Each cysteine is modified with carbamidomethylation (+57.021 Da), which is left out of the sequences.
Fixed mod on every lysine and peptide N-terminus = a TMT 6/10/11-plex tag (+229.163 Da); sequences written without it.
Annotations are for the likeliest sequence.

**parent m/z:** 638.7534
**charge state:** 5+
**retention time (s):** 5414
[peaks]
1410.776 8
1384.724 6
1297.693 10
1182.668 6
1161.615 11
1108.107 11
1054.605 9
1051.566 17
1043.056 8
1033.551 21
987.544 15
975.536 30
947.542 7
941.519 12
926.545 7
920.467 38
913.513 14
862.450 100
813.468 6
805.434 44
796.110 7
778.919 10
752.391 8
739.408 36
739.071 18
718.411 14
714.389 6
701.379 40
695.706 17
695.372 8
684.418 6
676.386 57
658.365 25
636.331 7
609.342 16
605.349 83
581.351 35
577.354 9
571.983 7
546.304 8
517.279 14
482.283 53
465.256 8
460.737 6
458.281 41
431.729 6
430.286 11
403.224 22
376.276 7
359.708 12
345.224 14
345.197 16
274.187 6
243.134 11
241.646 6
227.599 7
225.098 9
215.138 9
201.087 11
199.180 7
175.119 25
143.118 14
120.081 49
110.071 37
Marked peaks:
  175.119 y1 +R
  274.187 y2 +V
  345.224 y3 +A
  482.283 y4 +H
  241.646 y4 2+
  581.351 y5 +V
  718.411 y6 +H
  359.708 y6 2+
  403.224 y7 2+ +S
  920.467 y8 +D
  460.737 y8 2+
  1033.551 y9 +L
  517.279 y9 2+
  1161.615 y10 +Q
  778.919 y14 2+
  913.513 y16 2+ +LR
  609.342 y16 3+
  658.365 y17 3+ +F
  1051.566 y18 2+ +E
  701.379 y18 3+
  1108.107 y19 2+ +L
  739.071 y19 3+
  345.197 b1 +D
  458.281 b2 +L
  605.349 b3 +F
  676.386 b4 +A
  805.434 b5 +E
  862.450 b6 +G
  975.536 b7 +L
  465.256 y4-NH3
  636.331 y11-H2O 2+
  1043.056 y18-NH3 2+
  430.286 a2
  577.354 a3
  947.542 a7
  201.087 internal-AE
  215.138 internal-LE-CO
  225.098 internal-SH
  243.134 internal-LE
  546.304 internal-EFLR
  110.071 imm. H
  120.081 imm. F
  739.408 y19 3+ isotope
Ranked matches:
* DLFAEGLLEFLRPAVQQLDSHVHAVR, 99%
Mods: only the fixed ones
Formula: C142[13C]4H230N39[15N]O40
Calculated mass: 3188.7298 Da
Explained intensity: 85%
Cleavages seen: 21 of 25
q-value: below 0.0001
Organism: Mus musculus
Order not fixed by the main ion series: L11-R12, P13-Q16

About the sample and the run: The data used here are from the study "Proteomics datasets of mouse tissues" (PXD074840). Species of origin: Mus musculus. Experimental condition: strain: C57BL/6N; sex: male and female mixed in TMT set. Protease: trypsin. Fragmentation: HCD; instrument: Orbitrap Exploris 240.